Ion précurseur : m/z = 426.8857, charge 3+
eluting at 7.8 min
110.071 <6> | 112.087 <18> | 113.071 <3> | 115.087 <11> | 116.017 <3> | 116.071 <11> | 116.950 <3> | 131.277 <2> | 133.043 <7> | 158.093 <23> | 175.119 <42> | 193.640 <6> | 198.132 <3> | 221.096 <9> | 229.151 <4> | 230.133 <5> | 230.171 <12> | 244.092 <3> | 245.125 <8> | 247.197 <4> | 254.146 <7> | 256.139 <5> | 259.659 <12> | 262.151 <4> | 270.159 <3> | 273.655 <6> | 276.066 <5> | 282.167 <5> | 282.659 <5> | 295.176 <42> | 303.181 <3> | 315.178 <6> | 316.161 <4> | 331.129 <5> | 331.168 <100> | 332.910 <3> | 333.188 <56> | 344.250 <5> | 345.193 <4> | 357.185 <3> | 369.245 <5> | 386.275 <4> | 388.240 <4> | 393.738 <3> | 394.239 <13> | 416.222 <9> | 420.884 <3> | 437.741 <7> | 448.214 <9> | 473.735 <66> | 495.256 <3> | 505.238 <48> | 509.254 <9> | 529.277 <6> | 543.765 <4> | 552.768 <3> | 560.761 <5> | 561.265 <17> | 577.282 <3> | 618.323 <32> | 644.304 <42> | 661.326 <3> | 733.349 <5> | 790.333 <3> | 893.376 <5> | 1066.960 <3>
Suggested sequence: [TMT6plex]-RC[Carbamidomethyl]DIGDASR, near certain
Modified residues: a TMT 6/10/11-plex tag on the N-terminus and carbamidomethylation on C2
Elemental formula: C47[13C]4H88N17[15N]O18S
Error: +0.3 ppm
Share of listed intensity explained: 70%
Bond coverage: 8 of 8
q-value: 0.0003
Protein match: Terminal uridylyl transferase 4 (ZCCHC11, A0A8V1A0M0)
Precursor neutral mass: 1277.635 Da
Explained peaks:
Imm-R-NH3: 112.087
Imm-C(cam): 133.043
y1-NH3: 158.093
y1: 175.119
b1^2+: 193.640
whole tag: 230.171
internal GDA: 244.092
y2-NH3: 245.125
y2: 262.151
b2^2+: 273.655
internal C[Carbamidomethyl]D: 276.066
y3-H2O: 315.178
y3-NH3: 316.161
b3^2+: 331.168
y3: 333.188
b1: 386.275
b5^2+: 416.222
precursor-H2O^3+: 420.884
y4: 448.214
b6^2+: 473.735
y5: 505.238
b7^2+: 509.254
b2-NH3: 529.277
b8-H2O^2+: 543.765
b8^2+: 552.768
y6: 618.323
b3-NH3: 644.304
b3: 661.326
y7: 733.349
y8: 893.376

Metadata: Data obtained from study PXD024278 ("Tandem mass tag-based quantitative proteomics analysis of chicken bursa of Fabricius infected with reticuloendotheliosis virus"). The origin of the sample is Gallus gallus. Conditions of this sample: strain: specific-pathogen-free chicken; material: bursa of Fabricius; fraction: 5. For digestion, trypsin was used. Instrument: Q Exactive Plus; fragmentation: HCD.